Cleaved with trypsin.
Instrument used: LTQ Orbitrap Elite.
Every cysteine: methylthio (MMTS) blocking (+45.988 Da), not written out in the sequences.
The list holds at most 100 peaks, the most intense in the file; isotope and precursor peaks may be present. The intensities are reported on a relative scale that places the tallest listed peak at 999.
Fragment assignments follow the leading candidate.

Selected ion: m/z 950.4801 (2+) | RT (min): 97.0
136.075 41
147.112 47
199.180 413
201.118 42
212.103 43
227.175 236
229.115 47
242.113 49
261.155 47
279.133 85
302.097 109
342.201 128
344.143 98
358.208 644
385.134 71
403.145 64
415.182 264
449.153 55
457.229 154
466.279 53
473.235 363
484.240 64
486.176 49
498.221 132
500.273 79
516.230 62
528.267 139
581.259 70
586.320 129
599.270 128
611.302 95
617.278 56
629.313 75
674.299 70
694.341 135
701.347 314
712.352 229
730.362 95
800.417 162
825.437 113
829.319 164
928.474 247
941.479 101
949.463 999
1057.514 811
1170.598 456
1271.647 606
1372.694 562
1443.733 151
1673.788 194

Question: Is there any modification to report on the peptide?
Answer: Modifications to report: none.

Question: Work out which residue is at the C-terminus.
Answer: K, lysine.

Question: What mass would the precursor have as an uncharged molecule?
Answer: Neutral mass = 2 × (m/z − 1.00728) = 1898.946 Da.

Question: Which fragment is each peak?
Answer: 147.112 y1, 261.155 y2, 358.208 y3, 473.235 y4, 586.320 y5, 701.347 y6, 800.417 y7, 928.474 y8, 1057.514 y9, 1170.598 y10, 1271.647 y11, 1372.694 y12, 1443.733 y13, 1673.788 y15, 227.175 b2, 342.201 b3, 457.229 b4, 528.267 b5, 629.313 b6, 730.362 b7, 611.302 b6-H2O, 712.352 b7-H2O, 825.437 b8-H2O, 199.180 a2, 500.273 a5, 941.479 precursor-H2O++, 212.103 int(PN), 302.097 int(DDA), 344.143 int(LDD), 403.145 int(DDAT), 415.182 int(LDDA)

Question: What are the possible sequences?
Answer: ILDDATTIEQVDIDPNK
Posterior probability: 99%
Not ruled out: none

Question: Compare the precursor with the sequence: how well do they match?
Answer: Since the calculated m/z is 950.4809, the error works out to -0.9 ppm.

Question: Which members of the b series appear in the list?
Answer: b2, b3, b4, b5, b6 and b7.